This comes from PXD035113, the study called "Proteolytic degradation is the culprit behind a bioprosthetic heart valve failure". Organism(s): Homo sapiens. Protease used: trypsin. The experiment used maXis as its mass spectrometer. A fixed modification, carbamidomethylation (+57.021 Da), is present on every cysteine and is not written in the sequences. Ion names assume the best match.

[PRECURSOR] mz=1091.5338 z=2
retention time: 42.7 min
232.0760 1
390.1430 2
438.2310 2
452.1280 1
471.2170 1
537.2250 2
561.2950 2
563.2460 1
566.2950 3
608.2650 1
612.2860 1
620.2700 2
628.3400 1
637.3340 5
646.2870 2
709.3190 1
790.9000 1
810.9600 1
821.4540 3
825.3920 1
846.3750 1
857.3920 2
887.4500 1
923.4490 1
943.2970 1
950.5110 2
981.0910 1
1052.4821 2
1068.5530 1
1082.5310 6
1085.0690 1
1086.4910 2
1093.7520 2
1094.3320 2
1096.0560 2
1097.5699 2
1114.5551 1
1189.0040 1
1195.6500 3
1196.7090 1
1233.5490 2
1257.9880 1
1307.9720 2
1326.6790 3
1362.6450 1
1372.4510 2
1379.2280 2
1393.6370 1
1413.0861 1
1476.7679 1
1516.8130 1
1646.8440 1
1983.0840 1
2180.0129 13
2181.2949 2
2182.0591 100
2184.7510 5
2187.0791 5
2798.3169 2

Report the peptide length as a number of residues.
Residues: 19.

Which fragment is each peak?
{"438.23": "y3", "566.30": "y4", "637.33": "y5", "821.45": "y7", "1195.65": "y10", "1326.68": "y11", "887.45": "y15^2", "537.23": "b5", "608.27": "b6", "709.32": "b7", "1086.49": "b10", "1233.55": "b11", "1082.53": "precursor-H2O^2", "2182.06": "precursor"}

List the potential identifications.
1. YGSTQATFMVFQALAQYQK [almost certain]

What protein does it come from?
Complement C3 (C3, P01024), residues 1266 to 1284 (shared; other genes: 1).

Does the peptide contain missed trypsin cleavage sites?
None present.

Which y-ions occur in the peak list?
y3, y4, y5, y7, y10, y11 and y15.

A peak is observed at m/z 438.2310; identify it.
At m/z 438.2310 the ion is y3, which denotes the last 3 residues (YQK), charge 1+.